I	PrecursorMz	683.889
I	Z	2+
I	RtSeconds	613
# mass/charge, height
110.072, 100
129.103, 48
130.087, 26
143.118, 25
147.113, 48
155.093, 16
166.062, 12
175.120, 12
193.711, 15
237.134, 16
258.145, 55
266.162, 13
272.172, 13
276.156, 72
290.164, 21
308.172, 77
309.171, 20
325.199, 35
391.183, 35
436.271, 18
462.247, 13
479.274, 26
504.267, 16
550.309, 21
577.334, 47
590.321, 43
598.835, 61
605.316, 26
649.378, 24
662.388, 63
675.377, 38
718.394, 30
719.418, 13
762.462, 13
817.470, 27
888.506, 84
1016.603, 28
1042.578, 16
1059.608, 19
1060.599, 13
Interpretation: (+43.01)-AVHKAVLTIDEK
Posterior probability: 65%
Other candidates: AVHK(+43.01)AVLTIDEK (prob. 30%)
From protein: Alpha-1-antitrypsin (SERPINA1, P01009)
Protein positions: 356-367
Taxon: Homo sapiens
Fragment matches under the best match: 147.113 y1, 276.156 y2, 391.183 y3, 504.267 y4, 605.316 y5, 718.394 y6, 817.470 y7, 888.506 y8, 1016.603 y9, 577.334 y10++, 479.274 b4, 550.309 b5, 649.378 b6, 762.462 b7, 129.103 y1-H2O, 130.087 y1-NH3, 258.145 y2-H2O, 462.247 b4-NH3, 675.377 p-NH3++, 237.134 internal VH, 266.162 internal HK, 436.271 internal VHKA, 110.072 Imm-H

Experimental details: The sample was sourced from Homo sapiens. Protease for the digest: trypsin. Peptide fragmentation: HCD.